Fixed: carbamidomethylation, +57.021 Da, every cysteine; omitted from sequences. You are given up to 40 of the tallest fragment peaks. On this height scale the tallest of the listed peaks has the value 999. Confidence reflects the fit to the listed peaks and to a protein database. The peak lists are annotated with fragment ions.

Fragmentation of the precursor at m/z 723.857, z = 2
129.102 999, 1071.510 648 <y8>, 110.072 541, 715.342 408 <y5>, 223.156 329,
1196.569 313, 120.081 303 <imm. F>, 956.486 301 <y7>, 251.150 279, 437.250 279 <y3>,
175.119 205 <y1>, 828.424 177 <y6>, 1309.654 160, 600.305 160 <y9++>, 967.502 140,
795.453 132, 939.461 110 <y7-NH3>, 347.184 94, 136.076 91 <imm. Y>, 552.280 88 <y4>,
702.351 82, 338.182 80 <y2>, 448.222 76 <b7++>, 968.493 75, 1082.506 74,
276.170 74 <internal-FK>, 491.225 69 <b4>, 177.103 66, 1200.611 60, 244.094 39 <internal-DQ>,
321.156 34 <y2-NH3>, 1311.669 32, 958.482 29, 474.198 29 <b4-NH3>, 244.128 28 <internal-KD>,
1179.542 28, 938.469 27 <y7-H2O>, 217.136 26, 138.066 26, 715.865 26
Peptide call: (carb)-GFKDQIYDVYR 90%
Molecular formula: C66H95N17O20; Theoretical neutral mass: 1445.6939 Da; Source protein: RNA helicase (SHCRBa_008_B11_F_370, A0A059Q0W4); Position in protein: 192-202; Residues whose order the peaks leave open: G1-F2

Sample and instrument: Digested with trypsin. Instrument | Q Exactive.